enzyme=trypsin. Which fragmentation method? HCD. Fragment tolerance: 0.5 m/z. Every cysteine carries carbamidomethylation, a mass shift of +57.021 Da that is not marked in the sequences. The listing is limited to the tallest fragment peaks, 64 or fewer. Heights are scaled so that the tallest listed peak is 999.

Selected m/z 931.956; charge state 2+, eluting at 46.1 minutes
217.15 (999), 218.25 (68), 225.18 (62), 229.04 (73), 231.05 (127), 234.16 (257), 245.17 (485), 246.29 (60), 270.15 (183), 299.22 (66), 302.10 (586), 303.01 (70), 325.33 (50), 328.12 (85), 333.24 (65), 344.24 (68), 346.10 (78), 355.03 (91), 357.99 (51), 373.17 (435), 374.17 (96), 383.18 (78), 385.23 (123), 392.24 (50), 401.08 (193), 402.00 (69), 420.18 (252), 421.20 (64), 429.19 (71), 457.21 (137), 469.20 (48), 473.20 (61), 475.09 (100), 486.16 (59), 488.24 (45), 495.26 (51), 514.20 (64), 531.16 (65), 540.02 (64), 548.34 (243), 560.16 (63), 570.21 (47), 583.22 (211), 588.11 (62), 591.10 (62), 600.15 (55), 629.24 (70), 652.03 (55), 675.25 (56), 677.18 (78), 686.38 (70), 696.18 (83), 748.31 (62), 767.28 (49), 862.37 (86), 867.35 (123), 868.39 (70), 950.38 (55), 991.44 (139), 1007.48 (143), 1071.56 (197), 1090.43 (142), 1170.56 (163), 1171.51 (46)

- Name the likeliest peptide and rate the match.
  MIGVIDYGM(+15.99)GNLYSVSK 0.99

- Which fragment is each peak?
  - a2, 217.15
- y2, 234.16
- b2, 245.17
- b3, 302.10
- y3, 333.24
- a4, 373.17
- b4-H2O, 383.18
- b4, 401.08
- b4 M+1, 402.00
- y4, 420.18
- y4 M+1, 421.20
- a5, 486.16
- b5, 514.20
- y5, 583.22
- b6, 629.24
- y12++, 675.25
- y6, 696.18
- y8, 867.35
- y8 M+1, 868.39
- y10, 1071.56

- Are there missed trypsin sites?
  Zero missed sites.

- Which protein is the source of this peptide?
  Imidazole glycerol phosphate synthase subunit HisH (hisH, O34565), residues 1 to 17.

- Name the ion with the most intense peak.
  For m/z 217.15, the assignment is a2: the first 2 residues (MI), charge 1+, minus CO.

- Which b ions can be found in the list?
  b2, b3, b4, b5 and b6.